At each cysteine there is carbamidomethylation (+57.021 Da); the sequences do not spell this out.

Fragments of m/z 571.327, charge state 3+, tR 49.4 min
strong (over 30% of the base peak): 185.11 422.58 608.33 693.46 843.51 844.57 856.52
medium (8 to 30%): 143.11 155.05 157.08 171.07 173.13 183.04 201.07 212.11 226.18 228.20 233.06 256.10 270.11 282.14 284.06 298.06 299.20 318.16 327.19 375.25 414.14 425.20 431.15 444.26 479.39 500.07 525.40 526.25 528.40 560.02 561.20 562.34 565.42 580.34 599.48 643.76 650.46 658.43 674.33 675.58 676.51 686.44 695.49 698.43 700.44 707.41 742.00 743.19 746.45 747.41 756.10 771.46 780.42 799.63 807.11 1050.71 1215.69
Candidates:
* VAGVVAPTLPR[Label:13C(6)15N(4)]EDLEK[Label:13C(6)15N(2)] (prob. 99%)
PTMs: a heavy SILAC label on R11 and a heavy SILAC label on K16
Share of listed intensity explained: 26%
Cleavages seen: 11 of 15
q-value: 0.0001
Protein's organism: Homo sapiens
Stretches of unproven order: L9-D13
Explained peaks: 155.05 (y1), 171.07 (b2), 228.20 (b3), 284.06 (y2), 327.19 (b4), 479.39 (b6-H2O), 560.02 (y9^2), 565.42 (prec-H2O^3), 608.33 (y10^2), 643.76 (y11^2), 658.43 (b13^2), 693.46 (y12^2), 695.49 (b8), 743.19 (y13^2), 771.46 (y14^2), 807.11 (y15^2), 1215.69 (y10)

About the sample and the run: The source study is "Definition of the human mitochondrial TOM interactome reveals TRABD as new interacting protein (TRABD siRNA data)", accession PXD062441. Biological source: Homo sapiens. Sample details: strain: HEK293 Flp-In T-REx; material: whole cell lysate; medium: SILAC DMEM high glucose with 10% dialyzed FBS; time: 72 h after siRNA transfection; silac mix: TRABD siRNA versus non-targeting siRNA. Digestion: trypsin. Data were collected with HCD fragmentation on Orbitrap Ascend. Fragment m/z values are accurate only to about 0.5.